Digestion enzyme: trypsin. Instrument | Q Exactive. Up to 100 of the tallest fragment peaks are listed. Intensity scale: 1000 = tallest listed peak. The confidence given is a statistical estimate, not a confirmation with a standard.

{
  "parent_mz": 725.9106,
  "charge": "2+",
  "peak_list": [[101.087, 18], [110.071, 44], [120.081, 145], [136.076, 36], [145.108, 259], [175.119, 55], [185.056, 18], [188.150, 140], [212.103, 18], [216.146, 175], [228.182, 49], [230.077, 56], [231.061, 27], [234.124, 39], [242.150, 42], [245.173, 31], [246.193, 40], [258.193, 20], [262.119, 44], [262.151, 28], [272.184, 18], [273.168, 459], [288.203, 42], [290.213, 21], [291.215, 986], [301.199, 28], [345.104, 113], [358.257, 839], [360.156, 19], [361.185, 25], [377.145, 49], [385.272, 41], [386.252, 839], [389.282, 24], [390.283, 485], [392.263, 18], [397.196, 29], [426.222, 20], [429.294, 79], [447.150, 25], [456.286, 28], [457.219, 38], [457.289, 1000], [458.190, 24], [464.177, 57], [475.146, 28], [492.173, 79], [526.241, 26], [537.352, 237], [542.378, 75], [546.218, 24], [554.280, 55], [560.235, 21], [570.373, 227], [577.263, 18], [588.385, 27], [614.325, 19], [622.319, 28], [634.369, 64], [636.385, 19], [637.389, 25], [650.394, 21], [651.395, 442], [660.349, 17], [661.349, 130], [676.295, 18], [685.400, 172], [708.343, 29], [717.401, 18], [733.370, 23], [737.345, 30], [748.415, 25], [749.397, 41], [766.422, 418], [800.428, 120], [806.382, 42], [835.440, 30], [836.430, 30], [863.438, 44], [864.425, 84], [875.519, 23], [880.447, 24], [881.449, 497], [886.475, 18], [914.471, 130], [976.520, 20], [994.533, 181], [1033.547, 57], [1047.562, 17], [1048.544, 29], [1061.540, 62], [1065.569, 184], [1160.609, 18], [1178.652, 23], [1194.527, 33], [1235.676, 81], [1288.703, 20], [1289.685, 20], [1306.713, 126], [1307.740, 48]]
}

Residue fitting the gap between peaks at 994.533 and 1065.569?
The interval measures 71.036 and matches alanine (A), residue mass 71.037.

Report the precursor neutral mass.
Applying (m/z − 1.00728) × 2 yields 1449.807 Da.

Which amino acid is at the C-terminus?
Lysine, i.e. K.

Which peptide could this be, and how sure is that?
1) (+144.10)-AGIALN(+0.98)DNFVK(+144.10): 99%

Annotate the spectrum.
120.081 immonium F
145.108 cleaved tag
188.150 a1+
216.146 b1+
230.077 internal DN
231.061 internal N(+0.98)D
234.124 internal NF-CO
242.150 internal GIA
245.173 a2+
262.119 internal NF
273.168 b2+
291.215 y1+
345.104 internal N(+0.98)DN
358.257 a3+
361.185 internal NFV
377.145 internal DNF
386.252 b3+
390.283 y2+
429.294 a4+
457.289 b4+
458.190 internal LN(+0.98)DN
492.173 internal N(+0.98)DNF
537.352 y3+
542.378 a5+
570.373 b5+
634.369 y4-NH3+
651.395 y4+
685.400 b6+
717.401 prec-NH3++
748.415 y5-H2O+
749.397 y5-NH3+
766.422 y5+
800.428 b7+
863.438 y6-H2O+
864.425 y6-NH3+
881.449 y6+
886.475 a8+
914.471 b8+
976.520 y7-H2O+
994.533 y7+
1033.547 a9+
1047.562 y8-H2O+
1048.544 y8-NH3+
1061.540 b9+
1065.569 y8+
1160.609 b10+
1178.652 y9+
1235.676 y10+

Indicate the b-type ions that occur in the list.
b1, b2, b3, b4, b5, b6, b7, b8, b9 and b10.

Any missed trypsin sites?
There are none.